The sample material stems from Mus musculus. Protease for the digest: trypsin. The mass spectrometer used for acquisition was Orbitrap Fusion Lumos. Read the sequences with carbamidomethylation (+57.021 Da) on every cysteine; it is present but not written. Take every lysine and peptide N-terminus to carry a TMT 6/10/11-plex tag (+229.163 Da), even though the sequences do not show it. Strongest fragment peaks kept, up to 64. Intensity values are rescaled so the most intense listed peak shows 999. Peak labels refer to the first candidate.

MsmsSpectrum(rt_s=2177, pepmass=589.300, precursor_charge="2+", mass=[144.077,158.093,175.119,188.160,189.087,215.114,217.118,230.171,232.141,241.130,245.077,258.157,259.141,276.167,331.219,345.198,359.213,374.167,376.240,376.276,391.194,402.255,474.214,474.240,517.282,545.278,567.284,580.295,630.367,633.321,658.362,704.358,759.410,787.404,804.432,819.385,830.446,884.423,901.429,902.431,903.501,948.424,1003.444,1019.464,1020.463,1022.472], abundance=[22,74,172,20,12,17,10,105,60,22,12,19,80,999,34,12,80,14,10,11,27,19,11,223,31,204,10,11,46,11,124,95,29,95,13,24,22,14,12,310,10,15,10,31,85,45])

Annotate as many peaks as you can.
175.119 y1 +R; 276.167 y2 +T; 391.194 y3 +D; 633.321 y5 +LE; 704.358 y6 +A; 819.385 y7 +D; 359.213 b1 +E; 474.240 b2 +D; 545.278 b3 +A; 658.362 b4 +L; 787.404 b5 +E; 902.431 b6 +D; 158.093 y1-17; 258.157 y2-18; 259.141 y2-17; 374.167 y3-17; 884.423 b6-18; 331.219 a1; 517.282 a3; 630.367 a4; 759.410 a5; 580.295 precursor-18^2+; 245.077 internal ED; 230.171 intact tag

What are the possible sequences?
EDALEDTR
Reliability: very strong, 99%

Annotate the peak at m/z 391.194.
The identity of the m/z 391.194 peak is y3: the last 3 residues (DTR), charge 1+.